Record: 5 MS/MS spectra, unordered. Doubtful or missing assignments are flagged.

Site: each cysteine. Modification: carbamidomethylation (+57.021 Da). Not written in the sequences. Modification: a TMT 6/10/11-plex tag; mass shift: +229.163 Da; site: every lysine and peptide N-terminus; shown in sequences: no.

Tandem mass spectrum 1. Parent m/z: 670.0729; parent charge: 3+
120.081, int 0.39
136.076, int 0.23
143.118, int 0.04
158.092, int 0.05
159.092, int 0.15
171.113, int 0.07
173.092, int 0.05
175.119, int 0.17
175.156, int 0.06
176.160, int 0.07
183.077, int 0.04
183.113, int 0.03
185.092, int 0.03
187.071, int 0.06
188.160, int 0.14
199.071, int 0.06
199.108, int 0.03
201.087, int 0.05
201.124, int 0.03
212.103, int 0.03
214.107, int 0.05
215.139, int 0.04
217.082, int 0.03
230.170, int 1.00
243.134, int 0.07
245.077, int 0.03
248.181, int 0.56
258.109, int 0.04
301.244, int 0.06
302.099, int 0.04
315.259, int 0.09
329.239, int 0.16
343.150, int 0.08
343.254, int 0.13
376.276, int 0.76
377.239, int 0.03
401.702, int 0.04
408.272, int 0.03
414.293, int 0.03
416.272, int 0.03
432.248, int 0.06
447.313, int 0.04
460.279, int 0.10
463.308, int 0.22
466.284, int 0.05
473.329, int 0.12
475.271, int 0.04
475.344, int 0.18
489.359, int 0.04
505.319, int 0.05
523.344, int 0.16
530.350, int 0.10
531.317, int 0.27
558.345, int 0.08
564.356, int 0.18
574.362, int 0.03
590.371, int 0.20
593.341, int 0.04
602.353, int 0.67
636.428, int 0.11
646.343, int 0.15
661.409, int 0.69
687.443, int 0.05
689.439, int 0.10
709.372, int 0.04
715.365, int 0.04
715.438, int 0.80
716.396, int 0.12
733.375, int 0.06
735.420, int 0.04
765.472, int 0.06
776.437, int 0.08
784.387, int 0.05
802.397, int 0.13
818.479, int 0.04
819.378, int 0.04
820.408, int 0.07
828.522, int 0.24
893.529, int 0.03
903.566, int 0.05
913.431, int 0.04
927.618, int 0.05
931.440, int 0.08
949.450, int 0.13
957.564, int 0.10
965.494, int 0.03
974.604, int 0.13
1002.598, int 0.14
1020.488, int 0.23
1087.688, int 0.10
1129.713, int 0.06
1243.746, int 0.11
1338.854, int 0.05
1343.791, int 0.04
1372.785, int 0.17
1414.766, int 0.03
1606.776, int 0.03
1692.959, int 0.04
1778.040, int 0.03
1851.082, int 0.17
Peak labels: y1 +K at 376.28; y2 +F at 523.34; y3 +L at 636.43; y4 +E at 765.47; y5 +Q at 893.53; b1 +I at 343.25; b6++ at 558.35; b7 +Q at 1243.75; b8 +E at 1372.79; a1 at 315.26; Imm-F at 120.08; whole tag at 230.17
Proposed sequence: ISKQEAQELFK 99%
Formula: C83[13C]12H157N18[15N]3O25 | Theoretical neutral mass: 2007.1973 Da | Order not fixed by the main ion series: S2-A6

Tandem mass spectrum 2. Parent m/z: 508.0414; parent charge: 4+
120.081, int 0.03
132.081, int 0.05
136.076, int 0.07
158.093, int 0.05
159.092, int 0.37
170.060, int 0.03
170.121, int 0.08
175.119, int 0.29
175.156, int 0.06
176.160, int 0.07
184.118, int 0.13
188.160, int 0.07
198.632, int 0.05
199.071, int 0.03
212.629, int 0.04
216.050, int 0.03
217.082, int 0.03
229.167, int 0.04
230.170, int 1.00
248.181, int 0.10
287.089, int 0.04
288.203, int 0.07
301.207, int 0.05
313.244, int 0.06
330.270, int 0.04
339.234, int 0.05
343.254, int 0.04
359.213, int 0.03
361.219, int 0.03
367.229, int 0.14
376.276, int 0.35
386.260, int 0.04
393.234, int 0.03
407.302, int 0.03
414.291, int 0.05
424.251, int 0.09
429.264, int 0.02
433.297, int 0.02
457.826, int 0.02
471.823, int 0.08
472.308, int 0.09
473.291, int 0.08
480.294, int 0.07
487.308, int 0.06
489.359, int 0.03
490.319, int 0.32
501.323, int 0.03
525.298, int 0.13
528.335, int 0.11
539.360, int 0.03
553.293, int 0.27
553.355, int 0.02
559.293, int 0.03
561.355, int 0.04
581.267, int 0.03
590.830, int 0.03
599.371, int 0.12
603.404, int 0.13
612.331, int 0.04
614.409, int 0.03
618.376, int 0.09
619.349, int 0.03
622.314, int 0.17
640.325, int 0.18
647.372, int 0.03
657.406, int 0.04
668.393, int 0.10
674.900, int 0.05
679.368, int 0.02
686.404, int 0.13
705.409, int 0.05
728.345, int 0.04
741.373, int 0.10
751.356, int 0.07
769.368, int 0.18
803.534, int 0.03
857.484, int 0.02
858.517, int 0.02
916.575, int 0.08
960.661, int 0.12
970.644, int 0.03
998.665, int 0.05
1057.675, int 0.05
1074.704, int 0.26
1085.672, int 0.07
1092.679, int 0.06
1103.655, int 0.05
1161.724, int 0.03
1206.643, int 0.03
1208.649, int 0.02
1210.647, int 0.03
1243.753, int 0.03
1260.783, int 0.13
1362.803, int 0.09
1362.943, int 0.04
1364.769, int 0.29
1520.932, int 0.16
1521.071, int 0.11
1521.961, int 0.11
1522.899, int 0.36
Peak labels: y1 +K at 376.28; y2 +N at 490.32; y3 +L at 603.40; y4 +K at 960.66; y5 +N at 1074.70; y6 +W at 1260.78; b1 +H at 367.23; b1++ at 184.12; b2 +G at 424.25; b2++ at 212.63; b3 +E at 553.29; b4 +S at 640.33; b5 +E at 769.37; y2-H2O at 472.31; y2-NH3 at 473.29; y5-NH3 at 1057.68; y6-NH3 at 1243.75; b4-H2O at 622.31; b5-H2O at 751.36; a1 at 339.23; a3 at 525.30; a4 at 612.33; a5 at 741.37; Imm-W at 159.09; whole tag at 230.17
Proposed sequence: HGESEWNKLNK 99%
Formula: C82[13C]12H148N21[15N]3O25 | Theoretical neutral mass: 2028.1361 Da | Order not fixed by the main ion series: none

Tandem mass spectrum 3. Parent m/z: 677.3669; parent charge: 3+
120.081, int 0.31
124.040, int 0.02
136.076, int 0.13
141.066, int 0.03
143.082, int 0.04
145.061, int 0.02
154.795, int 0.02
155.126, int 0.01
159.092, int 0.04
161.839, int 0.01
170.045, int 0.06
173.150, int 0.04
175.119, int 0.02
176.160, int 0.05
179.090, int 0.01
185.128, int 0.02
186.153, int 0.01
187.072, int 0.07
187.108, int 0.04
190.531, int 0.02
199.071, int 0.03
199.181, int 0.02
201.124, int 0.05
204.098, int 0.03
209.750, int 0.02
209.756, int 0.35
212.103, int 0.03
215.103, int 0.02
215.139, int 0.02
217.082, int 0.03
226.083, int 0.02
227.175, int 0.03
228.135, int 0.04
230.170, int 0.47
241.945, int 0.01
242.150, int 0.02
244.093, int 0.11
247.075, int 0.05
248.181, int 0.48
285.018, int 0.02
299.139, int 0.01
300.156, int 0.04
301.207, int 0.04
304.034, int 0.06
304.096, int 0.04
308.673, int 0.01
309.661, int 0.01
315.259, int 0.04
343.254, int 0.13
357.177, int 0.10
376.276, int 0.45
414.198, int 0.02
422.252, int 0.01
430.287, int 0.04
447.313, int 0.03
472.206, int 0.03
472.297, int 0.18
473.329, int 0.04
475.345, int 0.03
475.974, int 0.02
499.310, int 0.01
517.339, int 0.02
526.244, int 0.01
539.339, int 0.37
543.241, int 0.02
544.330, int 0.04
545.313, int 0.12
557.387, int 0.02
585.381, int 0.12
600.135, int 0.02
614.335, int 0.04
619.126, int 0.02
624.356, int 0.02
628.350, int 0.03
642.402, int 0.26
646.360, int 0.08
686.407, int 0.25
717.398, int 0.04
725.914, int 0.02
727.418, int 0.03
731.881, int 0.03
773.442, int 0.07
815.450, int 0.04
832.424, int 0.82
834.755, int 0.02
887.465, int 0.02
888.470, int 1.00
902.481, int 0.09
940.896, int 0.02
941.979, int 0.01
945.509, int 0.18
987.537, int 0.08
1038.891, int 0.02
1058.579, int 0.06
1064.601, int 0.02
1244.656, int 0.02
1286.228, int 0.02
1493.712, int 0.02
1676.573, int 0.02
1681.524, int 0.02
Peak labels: nothing assigned
Proposed sequence: no reliable match

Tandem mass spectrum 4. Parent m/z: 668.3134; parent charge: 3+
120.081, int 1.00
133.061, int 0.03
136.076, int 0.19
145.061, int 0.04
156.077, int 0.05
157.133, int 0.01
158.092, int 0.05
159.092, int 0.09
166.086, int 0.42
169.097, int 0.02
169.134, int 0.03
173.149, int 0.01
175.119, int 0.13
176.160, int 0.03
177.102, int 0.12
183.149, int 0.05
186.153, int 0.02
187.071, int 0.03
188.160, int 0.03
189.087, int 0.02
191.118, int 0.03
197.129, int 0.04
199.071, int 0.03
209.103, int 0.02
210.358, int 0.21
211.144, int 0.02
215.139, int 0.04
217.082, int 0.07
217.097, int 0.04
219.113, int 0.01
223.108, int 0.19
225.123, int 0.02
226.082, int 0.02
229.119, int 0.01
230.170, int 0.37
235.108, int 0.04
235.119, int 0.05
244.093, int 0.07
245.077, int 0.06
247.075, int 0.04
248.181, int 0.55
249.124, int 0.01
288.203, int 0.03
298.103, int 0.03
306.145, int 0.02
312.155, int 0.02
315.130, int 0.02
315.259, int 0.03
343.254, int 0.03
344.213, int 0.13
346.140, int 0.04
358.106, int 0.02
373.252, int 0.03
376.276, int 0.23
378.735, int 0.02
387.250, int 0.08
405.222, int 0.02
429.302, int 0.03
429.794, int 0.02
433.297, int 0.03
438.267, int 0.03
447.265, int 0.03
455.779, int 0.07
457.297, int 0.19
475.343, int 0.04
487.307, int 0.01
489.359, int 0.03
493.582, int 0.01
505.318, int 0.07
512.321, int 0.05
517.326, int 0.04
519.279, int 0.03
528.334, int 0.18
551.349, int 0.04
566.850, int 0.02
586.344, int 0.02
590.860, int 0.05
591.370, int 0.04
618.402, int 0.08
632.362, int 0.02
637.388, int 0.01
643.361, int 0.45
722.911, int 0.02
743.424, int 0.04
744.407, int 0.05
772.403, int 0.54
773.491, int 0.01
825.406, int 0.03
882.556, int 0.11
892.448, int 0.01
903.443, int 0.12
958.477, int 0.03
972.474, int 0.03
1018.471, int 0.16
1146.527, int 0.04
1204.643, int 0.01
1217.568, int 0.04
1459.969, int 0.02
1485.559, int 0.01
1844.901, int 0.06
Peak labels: y1 +F at 166.09; y2 +G at 223.11; b1 +N at 344.21; b2 +I at 457.30; b3 +A at 528.33; b4 +D at 643.36; b5 +E at 772.40; b6 +M at 903.44; b7 +D at 1018.47; b8 +Q at 1146.53; b9 +A at 1217.57; a2 at 429.30; a5 at 744.41; internal SG at 145.06; internal AD at 187.07; internal SE-CO at 189.09; internal AF-CO at 191.12; internal SE-H2O at 199.07; internal SE at 217.08; internal FS-H2O at 217.10; internal AF at 219.11; internal FS at 235.11; internal DQ at 244.09; internal DE at 245.08; internal MD at 247.08; internal AFS at 306.15; internal DQA at 315.13; Imm-F at 120.08; whole tag at 230.17
Proposed sequence: NIADEMDQAFSELSGF 99%
Formula: C84[13C]4H132N19[15N]O31S | Theoretical neutral mass: 2001.9193 Da | Order not fixed by the main ion series: F10-S14

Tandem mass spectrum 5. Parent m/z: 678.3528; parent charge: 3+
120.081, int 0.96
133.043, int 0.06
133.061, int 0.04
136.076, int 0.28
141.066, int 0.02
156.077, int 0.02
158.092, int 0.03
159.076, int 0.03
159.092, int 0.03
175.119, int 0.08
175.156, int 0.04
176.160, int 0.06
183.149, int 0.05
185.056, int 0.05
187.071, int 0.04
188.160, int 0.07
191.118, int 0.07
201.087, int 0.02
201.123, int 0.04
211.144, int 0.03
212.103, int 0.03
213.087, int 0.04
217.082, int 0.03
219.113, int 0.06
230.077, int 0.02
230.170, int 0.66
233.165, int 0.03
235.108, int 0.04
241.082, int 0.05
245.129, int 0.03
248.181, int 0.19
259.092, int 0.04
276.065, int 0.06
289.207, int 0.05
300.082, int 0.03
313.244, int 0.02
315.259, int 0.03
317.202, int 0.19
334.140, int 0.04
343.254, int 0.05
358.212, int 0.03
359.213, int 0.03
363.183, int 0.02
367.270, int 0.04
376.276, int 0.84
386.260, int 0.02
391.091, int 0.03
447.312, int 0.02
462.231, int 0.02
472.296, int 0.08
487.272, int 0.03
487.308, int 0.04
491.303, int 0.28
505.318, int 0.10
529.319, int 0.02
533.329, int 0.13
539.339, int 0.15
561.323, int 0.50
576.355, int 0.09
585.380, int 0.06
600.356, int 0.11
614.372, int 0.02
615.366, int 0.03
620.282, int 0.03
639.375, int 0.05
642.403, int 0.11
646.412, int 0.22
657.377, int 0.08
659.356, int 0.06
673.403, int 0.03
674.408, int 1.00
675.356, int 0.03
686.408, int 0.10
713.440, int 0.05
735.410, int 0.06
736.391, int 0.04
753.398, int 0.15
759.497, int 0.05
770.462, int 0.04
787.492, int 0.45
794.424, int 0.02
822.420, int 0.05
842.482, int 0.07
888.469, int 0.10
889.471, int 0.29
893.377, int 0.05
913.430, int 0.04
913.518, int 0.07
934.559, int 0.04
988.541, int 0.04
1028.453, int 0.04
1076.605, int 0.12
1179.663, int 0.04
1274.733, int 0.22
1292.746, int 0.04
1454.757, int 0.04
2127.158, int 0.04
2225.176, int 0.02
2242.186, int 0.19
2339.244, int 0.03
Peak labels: y1 +K at 376.28; y2 +D at 491.30; y4 +DF at 753.40; y5 +C at 913.43; y6 +D at 1028.45; b1 +S at 317.20; b3 +PF at 561.32; b4 +L at 674.41; b5 +I at 787.49; b6 +F at 934.56; a1 at 289.21; a2 at 386.26; a3 at 533.33; a4 at 646.41; a5 at 759.50; internal AD-CO at 159.08; internal AD at 187.07; internal FA-CO at 191.12; internal FA at 219.11; internal PF at 245.13; internal DC at 276.07; internal FAD at 334.14; internal PFL at 358.21; internal DCD at 391.09; Imm-F at 120.08; Imm-C(cam) at 133.04; whole tag at 230.17
Proposed sequence: SPFLIFADCDFDK 99%
Formula: C89[13C]8H143N17[15N]2O26S | Theoretical neutral mass: 2032.0381 Da | Order not fixed by the main ion series: P2-F3, D10-F11

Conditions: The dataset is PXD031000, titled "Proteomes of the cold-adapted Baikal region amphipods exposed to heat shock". Recorded for this sample: organism: Eulimnogammarus verrucosus; material: whole body; mixed conditions: heat shock (24.6 °C, 24 h), control 6 °C before and after exposition, pooled reference. Proteins were subjected to digestion with trypsin. Measurements were performed with Q Exactive as the instrument. The software merged each recognised isotope cluster into one peak at charge 1.